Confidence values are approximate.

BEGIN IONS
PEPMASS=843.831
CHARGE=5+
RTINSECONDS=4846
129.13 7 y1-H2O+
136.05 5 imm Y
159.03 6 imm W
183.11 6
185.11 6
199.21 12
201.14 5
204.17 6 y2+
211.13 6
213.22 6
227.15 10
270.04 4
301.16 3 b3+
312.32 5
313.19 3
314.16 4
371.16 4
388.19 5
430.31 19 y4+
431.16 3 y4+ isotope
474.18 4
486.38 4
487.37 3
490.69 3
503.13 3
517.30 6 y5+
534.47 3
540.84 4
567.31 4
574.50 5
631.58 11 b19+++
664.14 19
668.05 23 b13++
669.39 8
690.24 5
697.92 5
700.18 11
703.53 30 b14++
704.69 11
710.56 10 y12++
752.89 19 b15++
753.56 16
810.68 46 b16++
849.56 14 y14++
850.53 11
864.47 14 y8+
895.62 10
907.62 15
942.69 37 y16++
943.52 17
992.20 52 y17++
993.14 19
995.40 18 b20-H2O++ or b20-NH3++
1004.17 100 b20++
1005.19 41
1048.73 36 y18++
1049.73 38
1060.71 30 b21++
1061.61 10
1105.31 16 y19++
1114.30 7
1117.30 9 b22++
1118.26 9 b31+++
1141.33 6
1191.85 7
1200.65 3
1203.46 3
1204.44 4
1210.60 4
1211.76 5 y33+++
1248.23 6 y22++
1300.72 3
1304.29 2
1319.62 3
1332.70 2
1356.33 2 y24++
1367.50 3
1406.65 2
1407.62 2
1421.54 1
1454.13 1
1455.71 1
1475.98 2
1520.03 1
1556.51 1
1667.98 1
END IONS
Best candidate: GRSPGQLQRPTGVAVDTNGDIIVADYDNRWVSIFSPEGK
Assignment confidence: 99%
Other candidates: none in contention
Elemental formula: C184H288N54O60 | Matched intensity: 57% | Backbone bonds with an ion: 18 of 38 | Precursor neutral mass: 4214.119 Da

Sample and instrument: Species: Mus musculus. Experimental condition: strain: Swiss; material: brain synaptic membrane fraction; time: postnatal day 15. The digesting enzyme was trypsin. Instrument = Orbitrap Fusion; fragmentation = HCD. Fragment tolerance: 0.5 m/z.